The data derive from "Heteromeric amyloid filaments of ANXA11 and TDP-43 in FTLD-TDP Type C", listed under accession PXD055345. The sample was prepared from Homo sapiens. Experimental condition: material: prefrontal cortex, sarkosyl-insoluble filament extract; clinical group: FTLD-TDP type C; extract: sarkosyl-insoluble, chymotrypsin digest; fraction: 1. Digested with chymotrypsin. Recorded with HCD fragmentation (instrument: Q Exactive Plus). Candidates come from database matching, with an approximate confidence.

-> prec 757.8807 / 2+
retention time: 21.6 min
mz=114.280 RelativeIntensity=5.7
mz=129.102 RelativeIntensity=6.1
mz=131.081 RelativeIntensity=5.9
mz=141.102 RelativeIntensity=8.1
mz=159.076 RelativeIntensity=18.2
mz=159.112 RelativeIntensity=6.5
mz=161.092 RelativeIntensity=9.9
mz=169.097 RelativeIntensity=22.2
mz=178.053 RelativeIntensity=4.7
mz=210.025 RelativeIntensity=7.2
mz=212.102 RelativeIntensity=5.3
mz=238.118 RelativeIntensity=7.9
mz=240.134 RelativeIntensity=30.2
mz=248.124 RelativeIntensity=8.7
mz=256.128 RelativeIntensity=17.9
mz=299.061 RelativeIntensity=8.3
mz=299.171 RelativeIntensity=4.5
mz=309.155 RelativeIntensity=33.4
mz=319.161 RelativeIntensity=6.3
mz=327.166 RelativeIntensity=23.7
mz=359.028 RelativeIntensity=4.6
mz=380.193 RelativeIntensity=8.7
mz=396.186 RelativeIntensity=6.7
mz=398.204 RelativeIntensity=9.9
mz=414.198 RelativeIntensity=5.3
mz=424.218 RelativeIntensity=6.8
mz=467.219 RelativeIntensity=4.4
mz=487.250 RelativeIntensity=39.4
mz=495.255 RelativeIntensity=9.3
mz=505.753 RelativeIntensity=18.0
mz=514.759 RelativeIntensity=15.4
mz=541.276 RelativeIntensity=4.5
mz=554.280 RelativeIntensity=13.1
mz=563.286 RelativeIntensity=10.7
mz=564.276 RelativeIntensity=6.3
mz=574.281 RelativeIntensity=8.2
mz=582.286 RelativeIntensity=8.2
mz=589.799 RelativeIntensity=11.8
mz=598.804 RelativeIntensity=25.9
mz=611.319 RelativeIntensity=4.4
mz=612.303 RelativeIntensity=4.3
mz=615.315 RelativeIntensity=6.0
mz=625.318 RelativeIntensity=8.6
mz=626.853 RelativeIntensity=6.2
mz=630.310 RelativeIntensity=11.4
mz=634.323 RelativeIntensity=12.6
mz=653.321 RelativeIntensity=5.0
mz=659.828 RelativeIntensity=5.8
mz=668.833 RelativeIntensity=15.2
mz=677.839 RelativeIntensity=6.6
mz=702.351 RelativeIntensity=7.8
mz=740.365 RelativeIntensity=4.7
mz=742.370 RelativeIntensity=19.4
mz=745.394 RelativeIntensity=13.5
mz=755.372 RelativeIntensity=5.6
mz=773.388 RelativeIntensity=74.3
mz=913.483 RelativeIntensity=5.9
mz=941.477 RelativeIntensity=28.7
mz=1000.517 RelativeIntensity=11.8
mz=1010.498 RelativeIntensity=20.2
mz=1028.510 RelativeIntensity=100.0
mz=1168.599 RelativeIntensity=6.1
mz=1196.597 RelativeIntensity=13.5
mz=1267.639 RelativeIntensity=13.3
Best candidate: SVGRQSSAPASPAASAA
Posterior probability: 99%
Calculated mass: 1513.7485 Da
Intensity explained: 80%
Cleavages seen: 9 of 16
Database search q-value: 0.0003
Measured neutral mass: 1513.747 Da
Peptide ends: one end was not made by the enzyme
Residues the ladder does not order: S1-S6, P9-A10
Peak annotations: 161.09 -> y2; 248.12 -> y3; 319.16 -> y4; 487.25 -> y6; 574.28 -> y7; 742.37 -> y9; 615.32 -> b6; 702.35 -> b7; 773.39 -> b8; 941.48 -> b10; 1028.51 -> b11; 514.76 -> b11^2; 563.29 -> b12^2; 1196.60 -> b13; 598.80 -> b13^2; 1267.64 -> b14; 634.32 -> b14^2; 677.84 -> b15^2; 169.10 -> b2-H2O; 755.37 -> b8-H2O; 1010.50 -> b11-H2O; 505.75 -> b11-H2O^2; 554.28 -> b12-H2O^2; 589.80 -> b13-H2O^2; 625.32 -> b14-H2O^2; 668.83 -> b15-H2O^2; 159.11 -> a2; 745.39 -> a8; 913.48 -> a10; 1000.52 -> a11; 1168.60 -> a13; 131.08 -> internal SA-CO; 159.08 -> internal SA; 238.12 -> internal SAP-H2O; 240.13 -> internal APA; 256.13 -> internal SAP; 327.17 -> internal SAPA; 398.20 -> internal PAASA; 424.22 -> internal PASPA; 495.26 -> internal PASPAA